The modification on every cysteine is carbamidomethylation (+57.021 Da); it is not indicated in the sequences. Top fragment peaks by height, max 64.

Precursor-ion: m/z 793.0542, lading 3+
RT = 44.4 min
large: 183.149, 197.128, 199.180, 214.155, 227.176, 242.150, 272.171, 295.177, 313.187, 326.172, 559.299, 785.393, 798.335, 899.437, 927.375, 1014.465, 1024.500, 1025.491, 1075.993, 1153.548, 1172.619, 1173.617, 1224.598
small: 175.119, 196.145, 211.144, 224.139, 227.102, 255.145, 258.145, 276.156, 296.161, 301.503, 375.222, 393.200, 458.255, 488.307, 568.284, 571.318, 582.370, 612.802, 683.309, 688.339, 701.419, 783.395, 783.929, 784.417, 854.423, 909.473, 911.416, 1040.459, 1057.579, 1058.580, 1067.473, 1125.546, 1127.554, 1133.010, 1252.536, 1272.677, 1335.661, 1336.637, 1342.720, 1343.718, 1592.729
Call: ILAGARPDDDEPIDNPETWPR
Conf.: 99%
Modified residues: none | Elemental formula: C103H157N29O36 | Monoisotopic mass: 2376.1346 Da | Share of listed intensity explained: 63% | Bonds covered: 15 of 20 | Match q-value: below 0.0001 | Observed mass: 2376.141 Da | Residues whose order the peaks leave open: G4-R6, P7-D9
Peak assignments: 175.119: y1 | 272.171: y2 | 458.255: y3 | 559.299: y4 | 688.339: y5 | 785.393: y6 | 393.200: y6++ | 899.437: y7 | 1014.465: y8 | 1127.554: y9 | 1224.598: y10 | 612.802: y10++ | 1040.459: y18++ | 1075.993: y19++ | 227.176: b2 | 582.370: b6 | 909.473: b9 | 1024.500: b10 | 1153.548: b11 | 255.145: y2-NH3 | 1067.473: y19-NH3++ | 199.180: a2 | 1125.546: a11 | 183.149: internal PI-CO | 211.144: internal PI | 227.102: internal EP | 242.150: internal LAG | 313.187: internal LAGA | 326.172: internal PID

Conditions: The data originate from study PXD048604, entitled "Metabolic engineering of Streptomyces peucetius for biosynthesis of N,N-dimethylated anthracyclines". The sample derives from Streptomyces peucetius subsp. caesius. enzyme=trypsin. Setup: Q Exactive HF, HCD.